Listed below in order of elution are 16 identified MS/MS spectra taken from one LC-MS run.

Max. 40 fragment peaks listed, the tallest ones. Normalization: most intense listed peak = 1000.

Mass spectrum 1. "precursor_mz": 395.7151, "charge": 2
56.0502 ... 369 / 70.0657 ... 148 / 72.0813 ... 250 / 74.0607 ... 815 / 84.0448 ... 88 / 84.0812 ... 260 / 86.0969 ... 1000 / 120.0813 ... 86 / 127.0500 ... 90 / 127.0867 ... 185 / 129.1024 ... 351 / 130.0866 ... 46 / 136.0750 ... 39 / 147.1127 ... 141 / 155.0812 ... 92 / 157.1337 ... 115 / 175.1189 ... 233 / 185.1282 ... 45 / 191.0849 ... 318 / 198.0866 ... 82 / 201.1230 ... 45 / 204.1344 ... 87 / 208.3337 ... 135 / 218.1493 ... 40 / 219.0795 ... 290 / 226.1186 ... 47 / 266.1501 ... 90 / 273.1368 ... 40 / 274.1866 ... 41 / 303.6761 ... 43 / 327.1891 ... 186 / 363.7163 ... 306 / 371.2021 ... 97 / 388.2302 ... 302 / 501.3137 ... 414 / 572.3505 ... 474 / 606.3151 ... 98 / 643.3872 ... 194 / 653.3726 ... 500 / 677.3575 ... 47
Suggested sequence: M[Oxidation]AAINVR
How sure: 0.99
Mods: oxidation on M1
Matched peaks:
- imm. V, 72.08
- imm. L/I, 86.10
- b2-CH4SO, 155.08
- AI-CO internal, 157.13
- y1, 175.12
- AI internal, 185.13
- a2, 191.08
- b2, 219.08
- b3-CH4SO, 226.12
- y2, 274.19
- parent-CH4SO²⁺, 363.72
- y3-NH3, 371.20
- y3, 388.23
- y4, 501.31
- y5, 572.35
- y6, 643.39

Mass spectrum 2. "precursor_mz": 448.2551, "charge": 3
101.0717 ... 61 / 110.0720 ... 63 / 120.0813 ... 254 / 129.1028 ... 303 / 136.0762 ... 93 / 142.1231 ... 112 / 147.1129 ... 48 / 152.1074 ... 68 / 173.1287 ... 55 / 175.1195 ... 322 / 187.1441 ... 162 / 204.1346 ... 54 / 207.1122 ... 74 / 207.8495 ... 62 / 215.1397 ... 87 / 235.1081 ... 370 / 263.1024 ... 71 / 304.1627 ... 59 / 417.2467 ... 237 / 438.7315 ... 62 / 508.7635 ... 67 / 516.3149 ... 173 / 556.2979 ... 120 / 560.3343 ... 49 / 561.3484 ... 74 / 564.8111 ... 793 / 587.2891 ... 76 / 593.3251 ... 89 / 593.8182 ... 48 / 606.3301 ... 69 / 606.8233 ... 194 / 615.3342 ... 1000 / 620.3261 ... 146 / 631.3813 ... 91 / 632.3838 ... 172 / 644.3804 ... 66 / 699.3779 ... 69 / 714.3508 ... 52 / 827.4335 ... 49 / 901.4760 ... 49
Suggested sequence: LTAREQQVLER
How sure: 0.99
Mods: none
Matched peaks:
- imm. Q, 101.07
- y1, 175.12
- a2, 187.14
- b2, 215.14
- y2, 304.16
- y3, 417.25
- y4, 516.31
- y9-NH3²⁺, 556.30
- y9²⁺, 564.81
- y10-H2O²⁺, 606.33
- y10-NH3²⁺, 606.82
- y10²⁺, 615.33
- y5, 644.38
- b6, 699.38
- b7, 827.43
- y7, 901.48

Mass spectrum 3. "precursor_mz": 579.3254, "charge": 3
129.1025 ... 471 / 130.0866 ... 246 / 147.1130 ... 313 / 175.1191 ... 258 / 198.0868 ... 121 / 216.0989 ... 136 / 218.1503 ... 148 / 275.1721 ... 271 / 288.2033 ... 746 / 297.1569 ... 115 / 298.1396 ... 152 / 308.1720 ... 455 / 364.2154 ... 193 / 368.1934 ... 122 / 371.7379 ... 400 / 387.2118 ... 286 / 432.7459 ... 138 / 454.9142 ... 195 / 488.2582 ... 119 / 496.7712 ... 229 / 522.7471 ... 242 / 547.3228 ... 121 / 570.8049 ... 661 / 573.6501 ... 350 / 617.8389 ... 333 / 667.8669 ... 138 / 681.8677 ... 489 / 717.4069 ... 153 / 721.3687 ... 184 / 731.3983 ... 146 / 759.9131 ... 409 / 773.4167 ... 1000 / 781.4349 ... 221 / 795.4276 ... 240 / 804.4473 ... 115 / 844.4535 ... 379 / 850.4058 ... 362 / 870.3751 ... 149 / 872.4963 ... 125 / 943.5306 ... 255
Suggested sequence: RRLTAEHQIEQVGAK
How sure: 0.99
Mods: none
Matched peaks:
- y1-H2O, 129.10
- y1-NH3, 130.09
- y1, 147.11
- y2, 218.15
- y3, 275.17
- b6²⁺, 364.22
- b7²⁺, 432.75
- b8-NH3²⁺, 488.26
- b8²⁺, 496.77
- parent-NH3³⁺, 573.65
- b10²⁺, 617.84
- b11²⁺, 681.87
- b12²⁺, 731.40
- b13²⁺, 759.91
- y14-H2O²⁺, 781.43
- b14²⁺, 795.43

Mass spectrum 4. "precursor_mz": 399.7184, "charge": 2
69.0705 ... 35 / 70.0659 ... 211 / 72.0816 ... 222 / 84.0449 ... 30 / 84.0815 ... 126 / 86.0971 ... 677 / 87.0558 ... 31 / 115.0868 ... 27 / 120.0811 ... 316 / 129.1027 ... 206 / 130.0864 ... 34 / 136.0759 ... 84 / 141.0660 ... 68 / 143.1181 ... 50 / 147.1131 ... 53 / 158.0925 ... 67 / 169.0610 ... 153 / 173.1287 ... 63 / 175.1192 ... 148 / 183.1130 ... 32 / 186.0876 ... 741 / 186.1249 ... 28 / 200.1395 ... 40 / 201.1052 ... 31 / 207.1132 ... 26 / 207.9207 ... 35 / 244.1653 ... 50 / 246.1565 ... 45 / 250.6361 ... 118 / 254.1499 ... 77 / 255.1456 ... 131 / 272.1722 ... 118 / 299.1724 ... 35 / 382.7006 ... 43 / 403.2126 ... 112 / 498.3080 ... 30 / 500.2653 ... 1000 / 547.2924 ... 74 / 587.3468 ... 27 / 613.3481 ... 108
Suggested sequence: ANLPMPR
How sure: 0.95
Mods: none
Matched peaks:
- imm. P, 70.07
- imm. L/I, 86.10
- imm. N, 87.06
- a2, 158.09
- b2-NH3, 169.06
- y1, 175.12
- b2, 186.09
- y4²⁺, 250.64
- y2-NH3, 255.15
- y2, 272.17
- b3, 299.17
- y3, 403.21
- y4, 500.27
- y5, 613.35

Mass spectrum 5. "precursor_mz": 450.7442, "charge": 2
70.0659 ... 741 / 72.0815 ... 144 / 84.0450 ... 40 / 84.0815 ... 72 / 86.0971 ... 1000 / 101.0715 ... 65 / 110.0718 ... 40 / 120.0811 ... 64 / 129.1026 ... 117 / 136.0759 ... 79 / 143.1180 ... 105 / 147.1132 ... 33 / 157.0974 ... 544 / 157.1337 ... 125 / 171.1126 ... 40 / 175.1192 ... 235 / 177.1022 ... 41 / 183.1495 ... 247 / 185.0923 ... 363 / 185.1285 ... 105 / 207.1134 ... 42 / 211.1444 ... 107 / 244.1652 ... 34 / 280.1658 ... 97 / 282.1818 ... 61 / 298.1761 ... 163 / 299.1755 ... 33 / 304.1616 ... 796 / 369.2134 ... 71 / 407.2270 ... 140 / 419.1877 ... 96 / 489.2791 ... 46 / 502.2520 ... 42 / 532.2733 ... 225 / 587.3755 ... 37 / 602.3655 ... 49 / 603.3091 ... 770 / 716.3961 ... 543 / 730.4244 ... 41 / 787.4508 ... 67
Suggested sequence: SPLALDER
How sure: 0.99
Mods: none
Matched peaks:
- imm. P, 70.07
- imm. E-H2O, 84.05
- imm. L/I, 86.10
- a2, 157.10
- LA-CO internal, 157.13
- y1, 175.12
- PL-CO internal, 183.15
- b2, 185.09
- LA internal, 185.13
- PL internal, 211.14
- b3-H2O, 280.17
- PLA internal, 282.18
- b3, 298.18
- y2, 304.16
- b4, 369.21
- y7²⁺, 407.23
- y3, 419.19
- y4, 532.27
- y5, 603.31
- y6, 716.40

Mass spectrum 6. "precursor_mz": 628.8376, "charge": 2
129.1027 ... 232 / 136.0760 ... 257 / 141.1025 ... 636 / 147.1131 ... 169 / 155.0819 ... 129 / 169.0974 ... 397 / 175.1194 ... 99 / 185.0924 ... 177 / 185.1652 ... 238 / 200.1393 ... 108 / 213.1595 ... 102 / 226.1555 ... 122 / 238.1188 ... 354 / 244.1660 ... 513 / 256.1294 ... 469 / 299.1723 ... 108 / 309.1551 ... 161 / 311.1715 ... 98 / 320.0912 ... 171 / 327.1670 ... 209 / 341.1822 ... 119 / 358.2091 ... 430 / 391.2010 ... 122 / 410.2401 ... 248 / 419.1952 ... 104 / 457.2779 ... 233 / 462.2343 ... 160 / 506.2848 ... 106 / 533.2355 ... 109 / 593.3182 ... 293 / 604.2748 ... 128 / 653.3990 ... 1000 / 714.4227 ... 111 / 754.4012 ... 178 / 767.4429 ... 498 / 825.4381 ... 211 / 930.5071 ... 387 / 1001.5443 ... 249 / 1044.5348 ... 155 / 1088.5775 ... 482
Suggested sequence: APSAYNPVVNPK
How sure: 0.99
Mods: none
Matched peaks:
- y1-H2O, 129.10
- imm. Y, 136.08
- a2, 141.10
- y1, 147.11
- b2, 169.10
- PS internal, 185.09
- y2-H2O, 226.16
- b3-H2O, 238.12
- y2, 244.17
- b3, 256.13
- a4, 299.17
- b4-H2O, 309.16
- NPV internal, 311.17
- b4, 327.17
- y3-NH3, 341.18
- y3, 358.21
- NPVV internal, 410.24
- PSAY internal, 419.20
- y4, 457.28
- PSAYN internal, 533.24
- y11²⁺, 593.32
- b6, 604.27
- y6, 653.40
- y7, 767.44
- y8, 930.51
- y9, 1001.54
- y10, 1088.58

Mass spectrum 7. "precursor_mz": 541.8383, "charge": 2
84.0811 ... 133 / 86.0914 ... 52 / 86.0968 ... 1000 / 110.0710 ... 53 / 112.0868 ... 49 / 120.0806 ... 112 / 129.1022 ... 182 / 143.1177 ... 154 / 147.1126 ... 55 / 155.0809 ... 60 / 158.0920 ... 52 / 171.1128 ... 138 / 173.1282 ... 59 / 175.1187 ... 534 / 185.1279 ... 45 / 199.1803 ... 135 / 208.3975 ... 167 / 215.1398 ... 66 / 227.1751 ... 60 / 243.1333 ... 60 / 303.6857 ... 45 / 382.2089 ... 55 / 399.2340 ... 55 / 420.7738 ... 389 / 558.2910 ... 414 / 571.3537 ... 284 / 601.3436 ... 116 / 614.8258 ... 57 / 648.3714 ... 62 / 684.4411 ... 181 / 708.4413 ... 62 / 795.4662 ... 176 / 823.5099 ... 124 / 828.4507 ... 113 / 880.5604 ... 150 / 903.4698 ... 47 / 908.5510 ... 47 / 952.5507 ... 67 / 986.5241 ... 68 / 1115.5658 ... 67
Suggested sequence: IERLPVSIR
How sure: 0.99
Mods: none
Matched peaks:
- imm. L/I, 86.10
- imm. R-NH3, 112.09
- y1-NH3, 158.09
- y1, 175.12
- a2, 215.14
- b2, 243.13
- b3-NH3, 382.21
- b3, 399.23
- y7²⁺, 420.77
- y5, 571.35
- y6, 684.44
- b6, 708.44
- b7, 795.47
- y7-NH3, 823.51
- a8, 880.56
- b8, 908.55
- y8-NH3, 952.55

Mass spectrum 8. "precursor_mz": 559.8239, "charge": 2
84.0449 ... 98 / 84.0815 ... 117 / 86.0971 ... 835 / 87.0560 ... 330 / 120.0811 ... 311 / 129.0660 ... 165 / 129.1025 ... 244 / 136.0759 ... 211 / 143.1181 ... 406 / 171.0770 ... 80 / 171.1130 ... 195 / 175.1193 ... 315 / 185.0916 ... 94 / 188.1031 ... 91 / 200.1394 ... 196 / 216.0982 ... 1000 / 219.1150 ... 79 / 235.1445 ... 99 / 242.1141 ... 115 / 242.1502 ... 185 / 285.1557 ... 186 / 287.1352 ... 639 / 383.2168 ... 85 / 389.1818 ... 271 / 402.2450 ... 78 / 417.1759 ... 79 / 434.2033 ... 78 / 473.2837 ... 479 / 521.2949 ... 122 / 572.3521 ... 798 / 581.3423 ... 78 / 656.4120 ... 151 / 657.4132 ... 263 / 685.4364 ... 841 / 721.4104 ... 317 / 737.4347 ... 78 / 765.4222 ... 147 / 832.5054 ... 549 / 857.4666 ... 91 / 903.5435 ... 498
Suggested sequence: TNAFLVAQVR
How sure: 0.99
Mods: none
Matched peaks:
- imm. Q-NH3, 84.04
- imm. L/I, 86.10
- imm. N, 87.06
- imm. F, 120.08
- VA-CO internal, 143.12
- VA internal, 171.11
- y1, 175.12
- a2, 188.10
- b2, 216.10
- AF internal, 219.12
- b3, 287.14
- y3, 402.25
- b4-NH3, 417.18
- b4, 434.20
- y4, 473.28
- y5, 572.35
- y6, 685.44
- y7, 832.51
- y8, 903.54

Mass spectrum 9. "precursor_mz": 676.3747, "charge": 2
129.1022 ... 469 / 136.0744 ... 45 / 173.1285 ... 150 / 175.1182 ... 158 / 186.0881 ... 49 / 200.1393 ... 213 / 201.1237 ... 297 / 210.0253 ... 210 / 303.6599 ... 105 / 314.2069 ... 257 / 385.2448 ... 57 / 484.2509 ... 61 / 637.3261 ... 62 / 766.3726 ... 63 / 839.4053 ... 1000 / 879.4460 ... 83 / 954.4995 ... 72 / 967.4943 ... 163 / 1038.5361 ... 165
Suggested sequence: SLLAKPSSMYVR
How sure: 0.90
Mods: none
Matched peaks:
- imm. Y, 136.07
- a2, 173.13
- y1, 175.12
- AK internal, 200.14
- b2, 201.12
- b3, 314.21
- b4, 385.24
- y8²⁺, 484.25
- y7, 839.41
- y8, 967.49
- y9, 1038.54

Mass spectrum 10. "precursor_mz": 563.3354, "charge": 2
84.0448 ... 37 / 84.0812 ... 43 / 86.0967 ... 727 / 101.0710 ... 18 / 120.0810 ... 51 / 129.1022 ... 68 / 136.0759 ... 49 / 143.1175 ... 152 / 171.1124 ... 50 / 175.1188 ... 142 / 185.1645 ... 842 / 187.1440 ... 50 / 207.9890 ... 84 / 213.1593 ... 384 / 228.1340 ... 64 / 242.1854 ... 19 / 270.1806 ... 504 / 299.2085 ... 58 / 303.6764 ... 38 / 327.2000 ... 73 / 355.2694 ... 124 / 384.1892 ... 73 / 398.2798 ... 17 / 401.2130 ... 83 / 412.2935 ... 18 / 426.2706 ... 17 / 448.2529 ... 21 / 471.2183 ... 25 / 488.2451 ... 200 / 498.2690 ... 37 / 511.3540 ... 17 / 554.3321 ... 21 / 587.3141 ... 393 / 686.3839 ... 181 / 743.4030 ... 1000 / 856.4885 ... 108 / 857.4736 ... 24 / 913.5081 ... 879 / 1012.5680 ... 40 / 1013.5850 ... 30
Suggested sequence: LVGIGVVSPER
How sure: 0.99
Mods: none
Matched peaks:
- imm. E-H2O, 84.04
- imm. L/I, 86.10
- GI-CO internal, 143.12
- GI internal, 171.11
- y1, 175.12
- a2, 185.16
- b2, 213.16
- GIG internal, 228.13
- a3, 242.19
- b3, 270.18
- VGIG internal, 327.20
- y3-NH3, 384.19
- y3, 401.21
- y9-H2O²⁺, 448.25
- y4-NH3, 471.22
- y4, 488.25
- parent-H2O²⁺, 554.33
- y5, 587.31
- y6, 686.38
- y7, 743.40
- y8, 856.49
- y9, 913.51
- y10, 1012.57

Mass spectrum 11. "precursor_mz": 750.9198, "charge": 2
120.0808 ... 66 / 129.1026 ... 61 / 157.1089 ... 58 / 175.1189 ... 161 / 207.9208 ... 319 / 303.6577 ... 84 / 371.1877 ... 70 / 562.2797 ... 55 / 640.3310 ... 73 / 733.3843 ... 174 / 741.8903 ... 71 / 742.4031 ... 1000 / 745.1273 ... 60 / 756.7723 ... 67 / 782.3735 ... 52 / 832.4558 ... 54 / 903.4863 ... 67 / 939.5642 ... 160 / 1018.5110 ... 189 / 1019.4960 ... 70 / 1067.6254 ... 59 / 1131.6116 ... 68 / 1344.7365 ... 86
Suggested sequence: RLVLGSIAEQC[Carbamidomethyl]VR
How sure: 0.90
Mods: carbamidomethylation on C11
Matched peaks:
- y1-H2O, 157.11
- y1, 175.12
- y4, 562.28
- parent-NH3²⁺, 742.40
- b9, 939.56
- y9, 1019.50
- b10, 1067.63
- y12, 1344.74
Probably mixed in: QELIDAVAAQTGASK [z=2] - y8 733.38, y9 832.46, y10 903.49, y12 1131.61

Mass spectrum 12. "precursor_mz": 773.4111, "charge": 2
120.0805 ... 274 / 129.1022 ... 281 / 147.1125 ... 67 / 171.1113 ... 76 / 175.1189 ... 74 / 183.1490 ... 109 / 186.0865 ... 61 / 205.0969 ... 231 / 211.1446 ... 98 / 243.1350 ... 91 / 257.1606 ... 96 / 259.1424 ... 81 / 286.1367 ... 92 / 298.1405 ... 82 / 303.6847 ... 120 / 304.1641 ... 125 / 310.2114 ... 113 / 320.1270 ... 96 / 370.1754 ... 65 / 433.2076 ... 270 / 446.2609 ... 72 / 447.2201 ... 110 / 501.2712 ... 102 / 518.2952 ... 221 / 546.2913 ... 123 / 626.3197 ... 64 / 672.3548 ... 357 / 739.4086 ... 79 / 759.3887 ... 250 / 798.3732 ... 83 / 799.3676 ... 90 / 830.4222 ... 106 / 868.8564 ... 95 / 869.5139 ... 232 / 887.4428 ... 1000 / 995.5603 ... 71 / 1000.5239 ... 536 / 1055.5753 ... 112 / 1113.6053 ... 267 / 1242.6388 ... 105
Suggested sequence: FGVELIGASPEAIDK
How sure: 0.99
Mods: none
Matched peaks:
- imm. F, 120.08
- y1-H2O, 129.10
- y1, 147.11
- IG internal, 171.11
- b2, 205.10
- EL internal, 243.14
- GVE internal, 286.14
- PEA internal, 298.14
- b3, 304.16
- b4, 433.21
- y4, 446.26
- a5, 518.30
- b5, 546.29
- y6, 672.35
- y7, 759.39
- y8, 830.42
- y9, 887.44
- y10, 1000.52
- y11, 1113.61
- y12, 1242.64

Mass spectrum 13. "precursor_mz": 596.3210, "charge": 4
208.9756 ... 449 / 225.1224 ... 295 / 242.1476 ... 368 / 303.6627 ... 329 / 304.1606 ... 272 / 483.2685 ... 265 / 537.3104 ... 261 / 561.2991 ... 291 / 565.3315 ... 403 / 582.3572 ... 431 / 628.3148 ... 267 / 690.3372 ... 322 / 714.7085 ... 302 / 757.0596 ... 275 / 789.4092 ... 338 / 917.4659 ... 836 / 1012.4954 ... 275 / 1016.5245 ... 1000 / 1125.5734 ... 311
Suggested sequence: IQDALREGQELIVQVEKEER
How sure: 0.90
Mods: none
Matched peaks:
- b2-NH3, 225.12
- b2, 242.15
- y2, 304.16
- y4, 561.30
- y5, 690.34
- y19³⁺, 757.06
- y6, 789.41
- y7, 917.47
- y8, 1016.52

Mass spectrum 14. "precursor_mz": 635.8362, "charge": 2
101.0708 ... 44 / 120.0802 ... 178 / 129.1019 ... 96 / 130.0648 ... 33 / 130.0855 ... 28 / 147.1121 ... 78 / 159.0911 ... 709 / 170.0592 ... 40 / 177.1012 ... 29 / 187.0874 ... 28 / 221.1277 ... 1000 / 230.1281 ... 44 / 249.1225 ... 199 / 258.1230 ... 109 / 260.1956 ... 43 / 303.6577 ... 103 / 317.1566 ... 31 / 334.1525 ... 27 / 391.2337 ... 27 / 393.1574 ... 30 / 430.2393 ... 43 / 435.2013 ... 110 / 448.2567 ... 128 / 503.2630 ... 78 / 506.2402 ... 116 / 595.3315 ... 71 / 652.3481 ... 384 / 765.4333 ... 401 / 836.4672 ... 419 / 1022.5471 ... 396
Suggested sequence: TFWALGFGMLK
How sure: 0.99
Mods: none
Matched peaks:
- imm. F, 120.08
- y1-H2O, 129.10
- y1-NH3, 130.09
- y1, 147.11
- imm. W, 159.09
- a2, 221.13
- WA-CO internal, 230.13
- b2, 249.12
- WA internal, 258.12
- y2, 260.20
- FW internal, 334.15
- y3, 391.23
- GFGM internal, 393.16
- b3, 435.20
- y4, 448.26
- y9-NH3²⁺, 503.26
- b4, 506.24
- y5, 595.33
- y6, 652.35
- y7, 765.43
- y8, 836.47
- y9, 1022.55

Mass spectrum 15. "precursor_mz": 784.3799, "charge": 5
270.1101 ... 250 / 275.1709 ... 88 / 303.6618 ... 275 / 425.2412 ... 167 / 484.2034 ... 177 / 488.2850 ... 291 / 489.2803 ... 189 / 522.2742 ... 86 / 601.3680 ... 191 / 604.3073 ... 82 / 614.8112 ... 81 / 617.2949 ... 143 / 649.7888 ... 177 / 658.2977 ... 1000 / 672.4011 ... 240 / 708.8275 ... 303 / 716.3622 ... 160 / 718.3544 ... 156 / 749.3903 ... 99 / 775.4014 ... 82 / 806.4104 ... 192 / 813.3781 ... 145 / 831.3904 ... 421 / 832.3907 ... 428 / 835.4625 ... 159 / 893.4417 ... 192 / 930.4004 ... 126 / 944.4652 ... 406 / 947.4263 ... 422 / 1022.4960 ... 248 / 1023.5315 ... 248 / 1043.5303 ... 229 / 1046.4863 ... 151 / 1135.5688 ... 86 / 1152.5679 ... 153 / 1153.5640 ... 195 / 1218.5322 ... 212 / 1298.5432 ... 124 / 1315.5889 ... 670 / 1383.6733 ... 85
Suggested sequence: QYDPVVDLVQAVTADNYFGSTFATPGDVDNNDNSLR
How sure: 0.90
Mods: none
Matched peaks:
- PGD internal, 270.11
- PGDVD internal, 484.20
- y4, 489.28
- y5, 604.31
- y12-NH3²⁺, 649.79
- y12²⁺, 658.30
- y13²⁺, 708.83
- y6, 718.35
- y7, 832.39
- y8-NH3, 930.40
- y8, 947.43
- y9, 1046.49
- y11, 1218.53
- y12-NH3, 1298.54
- y12, 1315.59

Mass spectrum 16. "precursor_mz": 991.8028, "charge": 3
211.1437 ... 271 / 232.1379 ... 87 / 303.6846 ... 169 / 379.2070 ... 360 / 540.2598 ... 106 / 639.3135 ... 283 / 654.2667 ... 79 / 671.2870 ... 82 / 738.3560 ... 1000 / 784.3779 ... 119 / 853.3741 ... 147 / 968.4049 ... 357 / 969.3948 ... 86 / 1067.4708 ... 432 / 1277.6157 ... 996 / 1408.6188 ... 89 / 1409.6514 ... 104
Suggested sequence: LNDEQAIVATTDFFMPIVDDPFDFGR
How sure: 0.90
Mods: none
Matched peaks:
- PI internal, 211.14
- y2, 232.14
- y3, 379.21
- PIVDD internal, 540.26
- y11²⁺, 639.31
- b6-NH3, 654.27
- b6, 671.29
- y6, 738.36
- b7, 784.38
- y7, 853.37
- y8, 968.40
- y9, 1067.47
- y11, 1277.62

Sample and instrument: The sample derives from Burkholderia sp. H5.7(2011). Sample details: strain: SRS-46; genome: SAMN08567954; material: cells; treatment: untreated (no uranium); dose: 0 µM uranium; time: 1 day; medium: 4 M medium with 0.04% yeast extract. Cleaved with trypsin. What were the spectra measured on? Q Exactive.